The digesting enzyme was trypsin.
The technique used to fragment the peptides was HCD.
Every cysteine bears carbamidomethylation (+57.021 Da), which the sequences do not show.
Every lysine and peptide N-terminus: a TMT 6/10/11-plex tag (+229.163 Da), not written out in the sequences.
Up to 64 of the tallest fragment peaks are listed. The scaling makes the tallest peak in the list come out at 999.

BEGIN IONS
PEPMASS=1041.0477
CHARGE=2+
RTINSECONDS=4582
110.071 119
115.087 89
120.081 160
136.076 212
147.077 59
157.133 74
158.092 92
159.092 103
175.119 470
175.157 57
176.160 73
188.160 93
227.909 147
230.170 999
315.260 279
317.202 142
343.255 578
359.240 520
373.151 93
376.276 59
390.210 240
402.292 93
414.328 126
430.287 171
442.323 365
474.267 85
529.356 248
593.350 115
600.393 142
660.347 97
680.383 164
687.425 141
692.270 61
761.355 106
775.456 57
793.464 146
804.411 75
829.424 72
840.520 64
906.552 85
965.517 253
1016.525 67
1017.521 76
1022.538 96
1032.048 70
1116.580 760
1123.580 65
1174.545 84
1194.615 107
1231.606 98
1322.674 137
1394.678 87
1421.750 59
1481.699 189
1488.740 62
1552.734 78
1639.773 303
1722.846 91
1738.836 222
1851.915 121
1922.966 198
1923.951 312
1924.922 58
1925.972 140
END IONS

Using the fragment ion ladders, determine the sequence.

The precursor has m/z 1041.0477 and charge 2+, which gives a neutral mass of 2080.081 Da.

y ions in order from the C-terminus, measured from water plus a proton (19.018):
y1 175.119: +156.101 = R
y3 359.240: +184.121 = a gap (could be A + L/I, in either order)
y4 474.267: +115.027 = D
y5 660.347: +186.080 = W
y(n) 1116.580: +456.233 = a gap, not read here
y(n) 1231.606: +115.026 = D
y(n) 1394.678: +163.072 = Y
y(n) 1481.699: +87.021 = S
y(n) 1552.734: +71.035 = A
y(n) 1639.773: +87.039 = S
y(n) 1738.836: +99.063 = V
Between the last y ion and the whole peptide (MH+): 342.25 = L/I with the terminal +229.16

b series, reading in from the N-terminus, initial value a proton (1.007):
b1 343.255: +342.248 = L/I with the terminal +229.16
b2 442.323: +99.068 = V
b3 529.356: +87.033 = S
b4 600.393: +71.037 = A
b5 687.425: +87.032 = S
b7 965.517: +278.092 = a gap (could be D + Y, or F + M, or M + M(+15.99), in either order)
b8 1022.538: +57.021 = G
b9 1123.580: +101.042 = T
b10 1194.615: +71.035 = A
b11 1322.674: +128.059 = Q
b12 1421.750: +99.076 = V
b14 1722.846: +301.096 = a gap (could be D + W, in either order)
Remaining mass between the last b ion and MH+ - H2O: 340.23 = a gap, not read here

From these steps alone: LVSASYDGTAQVWD[gap 184.121]R. L stands for leucine or isoleucine, which have the same mass.

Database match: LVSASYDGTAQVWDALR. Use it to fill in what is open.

184.121 Da is AL, whose residues add up to 184.121.
The peptide's calculated mass is 2080.079 Da.

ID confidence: secure, 99%
Assignments: y1 +R (175.119) | y3 +AL (359.240) | y4 +D (474.267) | y5 +W (660.347) | y10 (1116.580) | y11 +D (1231.606) | y12 +Y (1394.678) | y13 +S (1481.699) | y14 +A (1552.734) | y15 +S (1639.773) | y16 +V (1738.836) | b1 +L (343.255) | b2 +V (442.323) | b3 +S (529.356) | b4 +A (600.393) | b5 +S (687.425) | b7 +YD (965.517) | b8 +G (1022.538) | b9 +T (1123.580) | b10 +A (1194.615) | b11 +Q (1322.674) | b12 +V (1421.750) | b14 +WD (1722.846) | y1-NH3 (158.092) | a1 (315.260) | a2 (414.328) | parent-H2O++ (1032.048) | int(WDA) (373.151) | imm(Y) (136.076) | imm(W) (159.092) | tag ion (230.170)